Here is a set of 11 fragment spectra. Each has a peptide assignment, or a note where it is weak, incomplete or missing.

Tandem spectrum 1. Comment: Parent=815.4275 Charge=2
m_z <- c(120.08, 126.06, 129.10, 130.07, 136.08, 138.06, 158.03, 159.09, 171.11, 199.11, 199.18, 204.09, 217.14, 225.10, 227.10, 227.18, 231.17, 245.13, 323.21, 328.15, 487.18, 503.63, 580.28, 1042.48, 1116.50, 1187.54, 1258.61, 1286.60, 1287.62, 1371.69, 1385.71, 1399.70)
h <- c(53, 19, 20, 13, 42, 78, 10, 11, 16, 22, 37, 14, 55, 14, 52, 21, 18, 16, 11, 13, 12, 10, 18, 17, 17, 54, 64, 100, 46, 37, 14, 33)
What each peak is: 1286.60 is b11+ | 1258.61 is a11+ | 217.14 is a2+ | 1187.54 is b10+ | 1371.69 is a12+ | 1399.70 is b12+ | 231.17 is y2+ | 1116.50 is b9+ | 245.13 is b2+ | 1385.71 is y12+
Possible identities:
1. MLNEDELRDAVLLV (80%)
Measured neutral mass: 1628.840 Da

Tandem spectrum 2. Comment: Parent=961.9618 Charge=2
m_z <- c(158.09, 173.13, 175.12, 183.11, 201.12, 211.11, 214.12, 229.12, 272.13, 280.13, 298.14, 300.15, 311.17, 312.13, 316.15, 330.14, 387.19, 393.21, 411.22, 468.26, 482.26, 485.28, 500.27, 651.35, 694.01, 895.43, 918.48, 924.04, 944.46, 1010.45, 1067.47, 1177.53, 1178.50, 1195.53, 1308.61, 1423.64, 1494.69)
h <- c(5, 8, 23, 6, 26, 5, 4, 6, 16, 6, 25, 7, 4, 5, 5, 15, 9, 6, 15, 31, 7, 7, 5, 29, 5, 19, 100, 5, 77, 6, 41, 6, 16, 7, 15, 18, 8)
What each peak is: 1067.47 is y9+ | 651.35 is y5+ | 201.12 is a2+ | 298.14 is b3-H2O+ | 895.43 is y7+ | 1423.64 is y12+ | 1178.50 is y10-NH3+ | 411.22 is b4-H2O+ | 1308.61 is y11+ | 387.19 is internal-SLAD | 1494.69 is y13+ | 1195.53 is y10+ | 300.15 is internal-LAD | 482.26 is b5-H2O+ | 229.12 is b2+ | 1010.45 is y8+ | 1177.53 is y10-H2O+ | 500.27 is b5+ | 316.15 is b3+ | 211.11 is b2-H2O+
Possible identities:
1. EVSLADLQGDEDNAYRK (99%)
Monoisotopic mass: 1921.9017 Da
Matched intensity: 46%
Measured neutral mass: 1921.909 Da
Residues whose order the peaks leave open: E1-V2, E11-D12, N13-K17

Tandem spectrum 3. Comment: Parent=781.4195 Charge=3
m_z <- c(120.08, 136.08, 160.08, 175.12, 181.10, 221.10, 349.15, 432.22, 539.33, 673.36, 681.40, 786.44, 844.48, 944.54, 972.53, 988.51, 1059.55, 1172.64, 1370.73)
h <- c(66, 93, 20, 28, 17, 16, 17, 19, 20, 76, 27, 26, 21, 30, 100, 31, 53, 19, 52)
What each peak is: 972.53 is b9+ | 136.08 is imm(Y) | 673.36 is y6+ | 1059.55 is y10+ | 1370.73 is y13+ | 988.51 is y9+ | 944.54 is a9+ | 175.12 is y1+ | 681.40 is b7+ | 786.44 is y7+ | 844.48 is b8+ | 1172.64 is y11+ | 432.22 is y3+
Possible identities:
1. RIPSAVGYQPTLASDLGALQER (90%)
Monoisotopic mass: 2341.2390 Da
Matched intensity: 79%
Measured neutral mass: 2341.237 Da
Residues whose order the peaks leave open: R1-G7, P10-T11, S14-D15, G17-L19, Q20-E21

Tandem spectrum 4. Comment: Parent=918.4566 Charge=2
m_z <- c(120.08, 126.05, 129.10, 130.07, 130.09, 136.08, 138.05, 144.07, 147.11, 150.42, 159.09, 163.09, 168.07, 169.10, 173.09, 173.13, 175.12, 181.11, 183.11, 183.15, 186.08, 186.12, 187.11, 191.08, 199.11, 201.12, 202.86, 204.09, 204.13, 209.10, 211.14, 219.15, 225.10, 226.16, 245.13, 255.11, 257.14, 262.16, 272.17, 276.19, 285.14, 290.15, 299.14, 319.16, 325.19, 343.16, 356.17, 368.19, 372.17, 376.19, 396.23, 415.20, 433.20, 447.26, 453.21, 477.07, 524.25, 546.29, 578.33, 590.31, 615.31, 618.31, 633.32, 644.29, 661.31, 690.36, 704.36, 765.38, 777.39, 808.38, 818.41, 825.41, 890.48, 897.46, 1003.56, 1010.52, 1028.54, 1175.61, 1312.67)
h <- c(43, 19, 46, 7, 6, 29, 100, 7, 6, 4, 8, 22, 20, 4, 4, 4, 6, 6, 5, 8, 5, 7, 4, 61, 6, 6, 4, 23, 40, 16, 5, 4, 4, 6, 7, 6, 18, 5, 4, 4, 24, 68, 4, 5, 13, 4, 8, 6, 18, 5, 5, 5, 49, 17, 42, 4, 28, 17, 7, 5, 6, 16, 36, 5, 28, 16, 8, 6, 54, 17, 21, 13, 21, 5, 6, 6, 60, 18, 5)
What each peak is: 290.15 is b2+ | 191.08 is b1+ | 1028.54 is y11+ | 433.20 is y5+ | 129.10 is y1-H2O+ | 120.08 is imm(F) | 453.21 is b3+ | 204.13 is y2+ | 633.32 is y7+ | 136.08 is imm(Y) | 661.31 is b5+ | 524.25 is b4+ | 285.14 is internal-HF | 163.09 is a1+ | 818.41 is y9+ | 1175.61 is y12+ | 372.17 is internal-YAH | 257.14 is internal-HF-CO | 808.38 is b6+ | 546.29 is y6+ | 209.10 is internal-AH | 325.19 is internal-PIN | 356.17 is internal-AHF | 183.15 is internal-PI-CO | 704.36 is y8+ | 186.12 is y2-H2O+ | 245.13 is internal-FP | 201.12 is internal-SI | 765.38 is y15-NH3++ | 147.11 is y1+ | 1010.52 is y11-H2O+ | 130.09 is y1-NH3+ | 181.11 is internal-AH-CO | 615.31 is y7-H2O+ | 376.19 is y4+ | 1312.67 is y13+ | 396.23 is internal-PINA | 211.14 is internal-PI | 415.20 is y5-H2O+ | 262.16 is a2+ | 319.16 is y3+ | 183.11 is internal-SI-H2O | 187.11 is y2-NH3+ | 343.16 is internal-IGGD | 173.13 is internal-SI-CO
Possible identities:
1. [+43.0058]-FVYAHFPINASIGGDGK (90%)
Monoisotopic mass: 1834.9002 Da
Matched intensity: 67%
Measured neutral mass: 1834.899 Da
Residues whose order the peaks leave open: P7-I8

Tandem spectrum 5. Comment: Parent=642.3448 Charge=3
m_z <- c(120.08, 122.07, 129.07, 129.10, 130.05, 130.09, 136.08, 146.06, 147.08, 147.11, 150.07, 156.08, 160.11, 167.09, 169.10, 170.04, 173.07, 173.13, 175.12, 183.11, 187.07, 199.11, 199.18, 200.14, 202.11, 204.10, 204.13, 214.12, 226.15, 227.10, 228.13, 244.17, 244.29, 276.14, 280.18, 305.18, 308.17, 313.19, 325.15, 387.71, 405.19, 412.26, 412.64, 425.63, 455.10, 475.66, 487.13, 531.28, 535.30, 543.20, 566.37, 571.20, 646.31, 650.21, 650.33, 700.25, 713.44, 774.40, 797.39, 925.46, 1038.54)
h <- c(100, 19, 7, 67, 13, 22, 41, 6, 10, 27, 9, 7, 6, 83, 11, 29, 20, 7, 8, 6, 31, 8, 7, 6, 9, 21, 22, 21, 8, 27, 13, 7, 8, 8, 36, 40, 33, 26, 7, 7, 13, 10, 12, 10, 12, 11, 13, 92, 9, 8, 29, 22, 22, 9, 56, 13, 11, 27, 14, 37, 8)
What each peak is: 120.08 is imm(F) | 531.28 is y5+ | 167.09 is a1+ | 129.10 is y1-H2O+ | 650.33 is b5+ | 305.18 is y3+ | 925.46 is b7+ | 280.18 is a2+ | 308.17 is b2+ | 774.40 is y7+ | 147.11 is y1+ | 227.10 is internal-PE | 130.09 is y1-NH3+ | 204.13 is y2+ | 646.31 is y6+ | 797.39 is b6+ | 228.13 is internal-LN | 405.19 is b3-NH3+ | 535.30 is b4+ | 1038.54 is b8+ | 276.14 is internal-FQ | 199.11 is internal-PE-CO | 387.71 is y7++ | 200.14 is internal-LN-CO
Possible identities:
1. H[+57.0215]LNLDFQLIKDPETGK (40%)
2. [+57.0215]-HLNLDFQLIKDPETGK (35%)
The peaks do not settle the modification site.
Measured neutral mass: 1924.013 Da

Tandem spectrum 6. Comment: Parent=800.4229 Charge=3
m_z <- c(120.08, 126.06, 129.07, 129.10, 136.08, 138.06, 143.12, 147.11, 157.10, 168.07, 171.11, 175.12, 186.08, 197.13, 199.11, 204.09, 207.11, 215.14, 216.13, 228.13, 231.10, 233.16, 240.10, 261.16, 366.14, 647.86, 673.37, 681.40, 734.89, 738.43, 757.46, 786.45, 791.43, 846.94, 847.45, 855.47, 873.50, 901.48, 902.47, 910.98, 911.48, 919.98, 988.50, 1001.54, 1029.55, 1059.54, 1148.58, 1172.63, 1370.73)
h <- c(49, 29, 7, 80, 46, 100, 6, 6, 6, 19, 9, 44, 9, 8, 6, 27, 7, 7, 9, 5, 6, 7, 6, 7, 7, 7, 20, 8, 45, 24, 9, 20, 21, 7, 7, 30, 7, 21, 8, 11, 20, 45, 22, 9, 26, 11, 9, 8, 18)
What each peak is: 136.08 is imm(Y) | 175.12 is y1+ | 1029.55 is b10+ | 738.43 is b8+ | 988.50 is y9+ | 901.48 is b9+ | 673.37 is y6+ | 786.45 is y7+ | 1370.73 is y13+ | 1059.54 is y10+ | 1172.63 is y11+ | 681.40 is b7+ | 873.50 is a9+ | 228.13 is internal-AVG
Possible identities:
1. GRIPSAVGYQPTLASDLGALQER (90%)
Monoisotopic mass: 2398.2605 Da
Matched intensity: 30%
Measured neutral mass: 2398.247 Da
Residues whose order the peaks leave open: G1-V7, P11-T12, S15-D16, G18-E22

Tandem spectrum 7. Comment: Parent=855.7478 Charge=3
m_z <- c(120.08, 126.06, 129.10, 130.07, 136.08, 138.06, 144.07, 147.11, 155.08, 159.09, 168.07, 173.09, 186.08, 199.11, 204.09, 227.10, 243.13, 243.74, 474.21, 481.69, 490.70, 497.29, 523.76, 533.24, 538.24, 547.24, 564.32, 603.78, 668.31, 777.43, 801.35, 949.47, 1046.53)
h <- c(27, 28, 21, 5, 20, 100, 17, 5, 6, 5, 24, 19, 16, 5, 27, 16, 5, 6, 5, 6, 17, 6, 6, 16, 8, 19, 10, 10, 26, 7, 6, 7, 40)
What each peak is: 1046.53 is y10+ | 120.08 is imm(F) | 668.31 is b11++ | 129.10 is y1-H2O+ | 547.24 is b9++ | 490.70 is b8++ | 603.78 is b10++ | 564.32 is y5+ | 538.24 is b9-H2O++ | 777.43 is y7+ | 949.47 is y9+ | 523.76 is y10++ | 481.69 is b8-H2O++ | 147.11 is y1+
Possible identities:
1. [+43.0058]-SVEMHHESLLEALPGDNVGFNVK (30%)
Measured neutral mass: 2564.222 Da

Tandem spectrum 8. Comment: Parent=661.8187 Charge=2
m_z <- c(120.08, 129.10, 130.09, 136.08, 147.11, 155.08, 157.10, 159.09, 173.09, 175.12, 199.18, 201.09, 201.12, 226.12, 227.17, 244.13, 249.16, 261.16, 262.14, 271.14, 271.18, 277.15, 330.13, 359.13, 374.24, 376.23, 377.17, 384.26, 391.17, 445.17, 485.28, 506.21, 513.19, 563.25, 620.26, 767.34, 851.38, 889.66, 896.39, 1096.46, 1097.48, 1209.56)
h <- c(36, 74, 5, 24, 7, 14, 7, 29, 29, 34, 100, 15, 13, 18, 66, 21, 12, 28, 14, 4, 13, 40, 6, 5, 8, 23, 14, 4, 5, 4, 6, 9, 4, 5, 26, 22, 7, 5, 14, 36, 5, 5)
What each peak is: 199.18 is a2+ | 227.17 is b2+ | 1096.46 is y9+ | 120.08 is imm(F) | 159.09 is imm(W) | 173.09 is internal-AE-CO | 620.26 is y5+ | 767.34 is y6+ | 244.13 is y2-H2O+ | 201.09 is internal-AE | 377.17 is y3+ | 262.14 is y2+ | 896.39 is y7+ | 506.21 is internal-FGWD | 330.13 is internal-AEE | 359.13 is internal-GWD | 1209.56 is y10+ | 563.25 is y4+
Possible identities:
1. ILAEEFGWDKD (99%)
Monoisotopic mass: 1321.6190 Da
Matched intensity: 55%
Measured neutral mass: 1321.623 Da
Residues whose order the peaks leave open: A3-E4, K10-D11

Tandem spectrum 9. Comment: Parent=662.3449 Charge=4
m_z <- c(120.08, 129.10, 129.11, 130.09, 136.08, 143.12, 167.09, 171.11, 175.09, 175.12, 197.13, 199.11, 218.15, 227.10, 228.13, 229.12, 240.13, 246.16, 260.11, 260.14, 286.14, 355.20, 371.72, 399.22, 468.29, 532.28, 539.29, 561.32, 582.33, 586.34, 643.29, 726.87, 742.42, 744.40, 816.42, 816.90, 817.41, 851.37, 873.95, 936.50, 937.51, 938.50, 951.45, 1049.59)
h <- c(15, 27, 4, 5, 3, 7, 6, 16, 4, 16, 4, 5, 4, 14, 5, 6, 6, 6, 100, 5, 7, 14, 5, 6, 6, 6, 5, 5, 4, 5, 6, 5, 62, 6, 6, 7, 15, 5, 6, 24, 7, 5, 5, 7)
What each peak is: 742.42 is y8+ | 936.50 is y10+ | 171.11 is b2+ | 175.12 is y1+ | 355.20 is internal-PEK | 286.14 is internal-GLD | 143.12 is a2+ | 1049.59 is y11+ | 246.16 is y2+ | 399.22 is b4+ | 532.28 is y6+ | 726.87 is y16++ | 371.72 is y8++ | 582.33 is internal-PEKIN
Possible identities:
1. LGLDPEKINVN[+0.9840]GGAM[+15.9949]AIGHPLGATGAR (75%)
2. LGLDPEKIN[+0.9840]VNGGAM[+15.9949]AIGHPLGATGAR (10%)
Measured neutral mass: 2645.350 Da

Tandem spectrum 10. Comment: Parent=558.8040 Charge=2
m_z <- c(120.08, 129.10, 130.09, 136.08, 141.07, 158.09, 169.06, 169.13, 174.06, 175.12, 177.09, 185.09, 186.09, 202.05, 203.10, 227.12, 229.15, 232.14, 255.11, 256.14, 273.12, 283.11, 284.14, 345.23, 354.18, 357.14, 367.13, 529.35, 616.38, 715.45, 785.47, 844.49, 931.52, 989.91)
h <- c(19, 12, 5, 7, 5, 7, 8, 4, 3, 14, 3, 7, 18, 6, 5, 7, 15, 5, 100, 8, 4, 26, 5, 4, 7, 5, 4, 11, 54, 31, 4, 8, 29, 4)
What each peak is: 255.11 is b3-H2O+ | 616.38 is y6+ | 715.45 is y7+ | 931.52 is y9+ | 186.09 is b2+ | 175.12 is y1+ | 529.35 is y5+ | 169.06 is b2-NH3+ | 844.49 is y8+ | 158.09 is a2+ | 232.14 is y2+ | 273.12 is b3+ | 345.23 is y3+
Possible identities:
1. ANSEVSALLGR (99%)
Monoisotopic mass: 1115.5935 Da
Matched intensity: 65%
Measured neutral mass: 1115.593 Da
Residues whose order the peaks leave open: A1-N2, A7-L8

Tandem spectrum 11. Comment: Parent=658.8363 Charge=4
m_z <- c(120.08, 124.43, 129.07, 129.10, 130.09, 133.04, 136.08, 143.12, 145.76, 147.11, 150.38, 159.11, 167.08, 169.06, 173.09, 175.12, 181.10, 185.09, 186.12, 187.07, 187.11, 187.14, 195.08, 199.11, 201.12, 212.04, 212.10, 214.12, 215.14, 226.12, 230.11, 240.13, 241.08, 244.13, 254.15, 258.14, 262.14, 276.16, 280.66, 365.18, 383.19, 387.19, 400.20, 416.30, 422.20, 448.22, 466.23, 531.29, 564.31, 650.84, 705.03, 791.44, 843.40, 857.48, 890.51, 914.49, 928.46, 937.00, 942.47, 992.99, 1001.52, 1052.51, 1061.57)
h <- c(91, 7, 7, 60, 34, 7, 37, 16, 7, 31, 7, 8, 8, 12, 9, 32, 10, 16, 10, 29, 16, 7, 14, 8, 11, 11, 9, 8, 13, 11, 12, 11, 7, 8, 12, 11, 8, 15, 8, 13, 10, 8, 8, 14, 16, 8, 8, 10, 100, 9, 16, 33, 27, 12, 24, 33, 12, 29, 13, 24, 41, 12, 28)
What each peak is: 120.08 is imm(F) | 129.10 is y1-H2O+ | 1001.52 is y17++ | 130.09 is y1-NH3+ | 914.49 is y8+ | 147.11 is y1+ | 937.00 is y16++ | 187.07 is b2+ | 1061.57 is y9+ | 276.16 is y2+ | 169.06 is b2-H2O+ | 857.48 is y7+ | 258.14 is y2-H2O+ | 531.29 is y9++ | 383.19 is b4-H2O+ | 387.19 is y3-H2O+
Possible identities:
1. EGLTTQEGEDRIQIFGPNKLEEK selected as M+1 (90%)
Monoisotopic mass: 2630.3188 Da
Matched intensity: 40%
Measured neutral mass: 2631.316 Da (M+1 peak)
Residues whose order the peaks leave open: E1-G2, L3-Q6, G8-I14, P17-E21

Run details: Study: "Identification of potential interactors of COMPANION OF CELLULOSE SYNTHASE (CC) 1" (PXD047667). Species: Arabidopsis thaliana. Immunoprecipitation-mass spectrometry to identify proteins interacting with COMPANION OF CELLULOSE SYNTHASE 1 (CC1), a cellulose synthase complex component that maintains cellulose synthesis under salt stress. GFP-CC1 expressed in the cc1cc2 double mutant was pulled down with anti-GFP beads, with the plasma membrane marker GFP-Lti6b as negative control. The sample: material: seedlings; time: 10 days growth; medium: liquid half-strength Murashige and Skoog with 1% sucrose; extract: microsomal fraction, anti-GFP immunoprecipitation. Cleaved with trypsin. Fragmentation: HCD; instrument: Q Exactive HF.